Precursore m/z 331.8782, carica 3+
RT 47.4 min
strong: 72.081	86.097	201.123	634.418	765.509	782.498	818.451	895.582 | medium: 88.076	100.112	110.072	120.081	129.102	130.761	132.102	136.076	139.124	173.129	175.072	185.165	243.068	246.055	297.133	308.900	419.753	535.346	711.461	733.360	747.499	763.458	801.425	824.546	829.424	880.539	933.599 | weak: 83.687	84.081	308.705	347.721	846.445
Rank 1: DLLRHKVL
Estimated probability: 90%
Other contenders: nothing close
Modified residues: none | Chemical formula: C45H80N14O11 | Precursor error: -0.3 ppm | Cleavages seen: 3 of 7 | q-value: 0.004 | From protein: Phospholipase D2 (PLD2, O14939) | Precursor neutral mass: 992.613 Da | Order not shown by the fragments: D1-L2, L3-K6
Assignments: imm. L/I = 86.097, a2 = 201.123, y6 = 765.509, imm. V = 72.081, y1 = 132.102, LRHK internal = 535.346, b6 = 763.458, imm. H = 110.072, imm. K-NH3 = 84.081

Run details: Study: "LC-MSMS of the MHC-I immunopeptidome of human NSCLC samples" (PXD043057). Organism of origin: Homo sapiens. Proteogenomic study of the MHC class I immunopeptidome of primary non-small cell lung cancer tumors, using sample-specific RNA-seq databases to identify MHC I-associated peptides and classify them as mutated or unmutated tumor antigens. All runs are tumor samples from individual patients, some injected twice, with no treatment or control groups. The workflow contained no protease digestion step. Instrument of acquisition: orbitrap.